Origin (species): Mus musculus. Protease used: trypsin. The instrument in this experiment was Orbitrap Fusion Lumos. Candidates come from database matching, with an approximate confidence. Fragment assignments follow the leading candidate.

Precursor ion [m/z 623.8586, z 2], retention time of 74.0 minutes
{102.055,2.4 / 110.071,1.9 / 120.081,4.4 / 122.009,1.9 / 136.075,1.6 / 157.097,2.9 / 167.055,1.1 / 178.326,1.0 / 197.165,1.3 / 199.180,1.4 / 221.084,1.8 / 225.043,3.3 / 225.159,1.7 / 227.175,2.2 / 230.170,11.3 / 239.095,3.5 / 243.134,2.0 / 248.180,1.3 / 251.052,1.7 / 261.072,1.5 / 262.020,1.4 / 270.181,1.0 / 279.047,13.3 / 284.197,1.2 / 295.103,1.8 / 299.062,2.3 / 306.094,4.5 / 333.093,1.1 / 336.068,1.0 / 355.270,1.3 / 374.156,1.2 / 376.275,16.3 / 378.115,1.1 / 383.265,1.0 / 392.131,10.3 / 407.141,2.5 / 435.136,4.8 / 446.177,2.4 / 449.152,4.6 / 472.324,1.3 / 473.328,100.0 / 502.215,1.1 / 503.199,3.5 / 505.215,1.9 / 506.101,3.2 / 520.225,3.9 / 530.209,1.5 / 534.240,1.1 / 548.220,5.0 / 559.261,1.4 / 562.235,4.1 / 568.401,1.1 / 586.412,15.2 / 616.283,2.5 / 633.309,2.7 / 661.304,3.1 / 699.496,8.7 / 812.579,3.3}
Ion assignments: 376.28 -> y1 +K(+229.16); 473.33 -> y2 +P; 586.41 -> y3 +I; 699.50 -> y4 +L; 812.58 -> y5 +L; 157.10 -> b2 +GV; 306.09 -> b3 +C(+45.99); 435.14 -> b4 +E; 548.22 -> b5 +L; 661.30 -> b6 +L; 568.40 -> y3-H2O; 530.21 -> b5-H2O; 407.14 -> a4; 520.23 -> a5; 633.31 -> a6; 199.18 -> internal LL-CO; 227.18 -> internal LL; 243.13 -> internal EL; 251.05 -> internal C(+45.99)E-CO; 279.05 -> internal C(+45.99)E; 378.12 -> internal VC(+45.99)E; 392.13 -> internal C(+45.99)EL; 505.22 -> internal C(+45.99)ELL; 102.06 -> imm. E; 230.17 -> whole tag
Putative IDs:
1) GVC(+45.99)ELLIPK(+229.16) (confident)
Explained intensity: 77%
Taxon: Mus musculus
Neutral mass: 1245.703 Da